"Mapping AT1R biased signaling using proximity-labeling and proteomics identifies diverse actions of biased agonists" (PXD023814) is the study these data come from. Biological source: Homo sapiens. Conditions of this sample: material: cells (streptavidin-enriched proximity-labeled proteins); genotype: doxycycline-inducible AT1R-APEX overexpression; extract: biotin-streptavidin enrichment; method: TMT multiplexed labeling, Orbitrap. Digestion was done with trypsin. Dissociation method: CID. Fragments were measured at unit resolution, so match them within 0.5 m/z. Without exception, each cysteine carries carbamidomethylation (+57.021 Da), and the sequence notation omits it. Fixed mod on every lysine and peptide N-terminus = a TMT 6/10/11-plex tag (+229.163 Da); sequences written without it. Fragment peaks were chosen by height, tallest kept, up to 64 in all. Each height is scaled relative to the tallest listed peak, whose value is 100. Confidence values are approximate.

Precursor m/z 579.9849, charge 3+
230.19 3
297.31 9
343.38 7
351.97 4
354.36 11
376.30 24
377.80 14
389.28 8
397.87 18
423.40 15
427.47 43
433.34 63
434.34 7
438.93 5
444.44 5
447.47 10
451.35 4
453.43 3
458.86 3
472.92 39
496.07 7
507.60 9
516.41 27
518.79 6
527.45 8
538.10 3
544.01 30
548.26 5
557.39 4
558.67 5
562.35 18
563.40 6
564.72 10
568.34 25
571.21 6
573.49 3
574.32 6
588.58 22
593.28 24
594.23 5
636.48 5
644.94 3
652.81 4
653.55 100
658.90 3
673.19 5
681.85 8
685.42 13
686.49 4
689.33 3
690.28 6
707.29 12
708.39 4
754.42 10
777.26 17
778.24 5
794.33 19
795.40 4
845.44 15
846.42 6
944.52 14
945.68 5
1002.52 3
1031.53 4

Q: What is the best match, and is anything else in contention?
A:
- TLLGACVSNCGK [99%]

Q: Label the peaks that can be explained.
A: 297.31 (y3(2+)), 354.36 (y4(2+)), 376.30 (y1), 397.87 (y5(2+)), 423.40 (b6(2+)), 433.34 (y2), 434.34 (y2 isotope), 447.47 (y6(2+)), 472.92 (b7(2+)), 516.41 (b8(2+)), 527.45 (y7(2+)), 557.39 (b3), 593.28 (y3), 594.23 (y3 isotope), 653.55 (b10(2+)), 681.85 (b11(2+)), 685.42 (b5), 686.49 (b5 isotope), 689.33 (y4-H2O), 690.28 (y4-NH3), 707.29 (y4), 708.39 (y4 isotope), 777.26 (y5-NH3), 778.24 (y5-NH3 isotope), 794.33 (y5), 795.40 (y5 isotope), 845.44 (b6), 846.42 (b6 isotope), 944.52 (b7), 945.68 (b7 isotope), 1031.53 (b8)

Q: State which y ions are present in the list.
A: y1, y2, y3, y4, y5, y6 and y7.

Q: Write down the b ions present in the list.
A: b3, b5, b6, b7, b8, b10 and b11.

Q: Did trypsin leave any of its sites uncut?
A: No missed cleavages.